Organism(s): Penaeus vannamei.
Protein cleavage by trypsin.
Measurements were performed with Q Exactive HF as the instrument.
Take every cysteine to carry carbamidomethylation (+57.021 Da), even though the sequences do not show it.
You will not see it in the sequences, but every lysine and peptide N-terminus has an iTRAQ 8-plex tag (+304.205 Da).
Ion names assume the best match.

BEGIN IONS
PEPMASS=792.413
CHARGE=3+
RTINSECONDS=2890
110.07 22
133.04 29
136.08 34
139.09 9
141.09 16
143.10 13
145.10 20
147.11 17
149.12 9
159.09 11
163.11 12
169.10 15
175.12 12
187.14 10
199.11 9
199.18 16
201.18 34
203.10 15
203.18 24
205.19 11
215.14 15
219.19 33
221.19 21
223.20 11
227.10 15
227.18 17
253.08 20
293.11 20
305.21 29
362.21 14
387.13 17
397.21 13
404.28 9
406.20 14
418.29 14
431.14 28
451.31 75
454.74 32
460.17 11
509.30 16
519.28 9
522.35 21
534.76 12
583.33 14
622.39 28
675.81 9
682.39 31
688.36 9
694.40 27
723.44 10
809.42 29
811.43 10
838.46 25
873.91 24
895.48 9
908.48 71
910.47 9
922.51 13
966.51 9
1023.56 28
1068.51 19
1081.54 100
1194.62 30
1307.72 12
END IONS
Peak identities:
133.04  imm(C(cam))
387.13  internal CPE
397.21  y(4)-H2O²⁺
451.31  y(1)
454.74  y(5)²⁺
509.30  b(2)
522.35  y(2)
534.76  y(6)²⁺
622.39  b(3)
682.39  y(3)
723.44  b(4)
811.43  y(4)
838.46  b(5)
895.48  b(6)
908.48  y(5)
966.51  b(7)
1068.51  y(6)
1081.54  b(8)
1194.62  b(9)
1307.72  b(10)
Best hit: GFITDGADILCPECAK [0.99]
Modified residues: only the fixed ones
Calculated monoisotopic mass: 2374.2122 Da
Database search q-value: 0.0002
Species: Penaeus vannamei
Residues whose order the peaks leave open: G1-F2